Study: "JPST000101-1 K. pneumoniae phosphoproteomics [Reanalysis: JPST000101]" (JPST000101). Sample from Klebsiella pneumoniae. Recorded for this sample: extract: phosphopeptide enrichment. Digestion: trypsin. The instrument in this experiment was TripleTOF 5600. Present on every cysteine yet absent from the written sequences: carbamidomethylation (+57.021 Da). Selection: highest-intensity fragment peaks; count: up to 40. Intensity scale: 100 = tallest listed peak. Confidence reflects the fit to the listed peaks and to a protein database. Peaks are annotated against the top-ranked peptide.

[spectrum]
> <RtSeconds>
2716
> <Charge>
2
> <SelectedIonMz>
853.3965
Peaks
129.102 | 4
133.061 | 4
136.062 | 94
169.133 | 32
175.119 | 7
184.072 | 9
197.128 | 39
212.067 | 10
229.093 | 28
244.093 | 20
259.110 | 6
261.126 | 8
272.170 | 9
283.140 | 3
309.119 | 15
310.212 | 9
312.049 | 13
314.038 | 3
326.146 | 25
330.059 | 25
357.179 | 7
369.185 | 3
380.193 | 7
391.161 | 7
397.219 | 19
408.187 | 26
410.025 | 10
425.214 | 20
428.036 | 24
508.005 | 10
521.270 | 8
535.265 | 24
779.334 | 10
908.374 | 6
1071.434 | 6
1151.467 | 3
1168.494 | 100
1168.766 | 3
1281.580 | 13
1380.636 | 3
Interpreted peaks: 175.12 y_1+ | 535.27 y_4+ | 779.33 y_6+ | 908.37 y_7+ | 1071.43 y_8+ | 1168.49 y_9+ | 1281.58 y_10+ | 1380.64 y_11+ | 229.09 b_2+ | 326.15 b_3+ | 425.21 b_4+ | 1151.47 y_9-NH3+ | 212.07 b_2-NH3+ | 309.12 b_3-NH3+ | 408.19 b_4-NH3+ | 521.27 b_5-NH3+ | 397.22 a_4+ | 169.13 int. PV-CO | 197.13 int. PV | 310.21 int. PVI
Ranking:
#1 NNPVIPYEEDCVTR, very strong, 99%
Elemental formula: C72H112N20O26S | Calculated monoisotopic mass: 1704.7777 Da | Mass error: +0.4 ppm | Bonds covered: 9 of 13 | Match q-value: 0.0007 | Measured neutral mass: 1704.778 Da